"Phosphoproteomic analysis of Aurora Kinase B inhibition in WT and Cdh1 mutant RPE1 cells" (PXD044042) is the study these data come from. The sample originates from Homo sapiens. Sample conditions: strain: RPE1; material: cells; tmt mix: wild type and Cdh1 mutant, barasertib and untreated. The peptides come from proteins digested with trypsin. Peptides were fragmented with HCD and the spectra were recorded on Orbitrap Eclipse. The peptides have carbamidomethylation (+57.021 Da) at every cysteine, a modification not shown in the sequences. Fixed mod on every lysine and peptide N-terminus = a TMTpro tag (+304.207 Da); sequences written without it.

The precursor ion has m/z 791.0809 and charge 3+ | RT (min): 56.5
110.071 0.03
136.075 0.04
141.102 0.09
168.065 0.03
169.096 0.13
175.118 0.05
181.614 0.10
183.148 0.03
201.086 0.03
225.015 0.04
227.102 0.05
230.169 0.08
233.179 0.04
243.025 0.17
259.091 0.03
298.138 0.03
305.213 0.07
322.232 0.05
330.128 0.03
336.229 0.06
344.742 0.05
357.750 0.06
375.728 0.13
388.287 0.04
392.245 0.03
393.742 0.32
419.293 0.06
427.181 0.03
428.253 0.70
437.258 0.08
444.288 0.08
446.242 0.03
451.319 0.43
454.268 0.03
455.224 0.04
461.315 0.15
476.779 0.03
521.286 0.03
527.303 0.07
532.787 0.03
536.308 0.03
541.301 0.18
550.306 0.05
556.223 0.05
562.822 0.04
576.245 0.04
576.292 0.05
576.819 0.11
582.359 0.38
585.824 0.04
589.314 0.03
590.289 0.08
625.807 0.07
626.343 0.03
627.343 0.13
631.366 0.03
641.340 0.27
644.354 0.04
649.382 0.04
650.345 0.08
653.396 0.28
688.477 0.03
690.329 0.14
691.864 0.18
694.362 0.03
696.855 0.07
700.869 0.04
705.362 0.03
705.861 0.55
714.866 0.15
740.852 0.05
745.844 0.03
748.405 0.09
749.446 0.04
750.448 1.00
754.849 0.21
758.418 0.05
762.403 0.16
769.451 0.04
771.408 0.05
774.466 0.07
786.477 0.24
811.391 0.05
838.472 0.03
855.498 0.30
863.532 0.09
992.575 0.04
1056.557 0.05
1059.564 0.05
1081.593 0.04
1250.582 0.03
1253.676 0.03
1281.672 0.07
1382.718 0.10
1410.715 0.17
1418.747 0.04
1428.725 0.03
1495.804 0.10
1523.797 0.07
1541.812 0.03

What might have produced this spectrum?
1. RPLDS[Phospho]PEAEELPAMK, 99%

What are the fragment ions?
y4 750.448; b5-98^2 428.253; b10-98^2 705.861; y1 451.319; y2 582.359; b4^2 393.742; b5-98 855.498; y3 653.396; b9-98^2 641.340; b4 786.477; b10^2 754.849; b7-98^2 541.301; b10-98 1410.715; b11-98^2 762.403; b1 461.315; b9^2 690.329; internal PA 169.096; y4^2 375.728; b8-98^2 576.819; internal PA-28 141.102; y5 863.532; b7^2 590.289; tag ion 305.213; b8^2 625.807; b11-98 1523.797; b9-98 1281.672; b3^2 336.229; internal PEAEE 556.223; b11^2 811.391; p-98^3 758.418; internal PE 227.102; y10 1418.747; b4-17 769.451; y10-18^2 700.869; y6 992.575; b7-98 1081.593; b6-98^2 476.779; internal EE 259.091; internal EAE 330.128; internal PEA 298.138; b10-18^2 745.844; internal EA 201.086; internal PEAE 427.181

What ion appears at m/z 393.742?
At m/z 393.742 the ion is b4^2, which denotes the first 4 residues (RPLD), charge 2+.

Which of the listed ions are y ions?
y1, y2, y3, y4, y5, y6 and y10.